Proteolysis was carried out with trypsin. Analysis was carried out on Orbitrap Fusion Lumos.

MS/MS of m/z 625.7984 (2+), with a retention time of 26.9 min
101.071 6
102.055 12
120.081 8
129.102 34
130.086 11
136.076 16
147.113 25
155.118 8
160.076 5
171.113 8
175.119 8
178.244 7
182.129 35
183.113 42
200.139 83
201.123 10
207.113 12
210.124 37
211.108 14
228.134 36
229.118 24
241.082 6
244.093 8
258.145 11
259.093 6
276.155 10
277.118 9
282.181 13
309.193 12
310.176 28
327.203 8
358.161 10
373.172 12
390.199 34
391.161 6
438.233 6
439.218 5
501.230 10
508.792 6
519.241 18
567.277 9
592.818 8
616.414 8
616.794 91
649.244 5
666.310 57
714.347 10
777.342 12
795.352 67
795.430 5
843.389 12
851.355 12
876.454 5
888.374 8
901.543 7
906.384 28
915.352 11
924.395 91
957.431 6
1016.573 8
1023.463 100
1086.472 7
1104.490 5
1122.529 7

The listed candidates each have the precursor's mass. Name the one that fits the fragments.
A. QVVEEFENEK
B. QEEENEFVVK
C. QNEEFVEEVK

A

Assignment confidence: high, 99%
Matched peaks: [(101.071, "a1+"), (102.055, "immonium E"), (120.081, "immonium F"), (129.102, "y1-H2O+"), (130.086, "y1-NH3+"), (147.113, "y1+"), (200.139, "a2+"), (201.123, "int(VE-CO)"), (210.124, "b2-H2O+"), (211.108, "b2-NH3+"), (228.134, "b2+"), (229.118, "int(VE)"), (241.082, "int(EE-H2O)"), (244.093, "int(EN)"), (258.145, "y2-H2O+"), (259.093, "int(EE)"), (276.155, "y2+"), (277.118, "int(EF)"), (309.193, "b3-H2O+"), (310.176, "b3-NH3+"), (327.203, "b3+"), (358.161, "int(VEE)"), (373.172, "y3-NH3+"), (390.199, "y3+"), (391.161, "int(FEN)"), (438.233, "b4-H2O+"), (439.218, "b4-NH3+"), (501.230, "y4-H2O+"), (519.241, "y4+"), (567.277, "b5-H2O+"), (616.794, "p-H2O++"), (666.310, "y5+"), (714.347, "b6-H2O+"), (777.342, "y6-H2O+"), (795.352, "y6+"), (843.389, "b7-H2O+"), (906.384, "y7-H2O+"), (924.395, "y7+"), (957.431, "b8-H2O+"), (1023.463, "y8+"), (1086.472, "b9-H2O+"), (1104.490, "b9+"), (1122.529, "y9+")]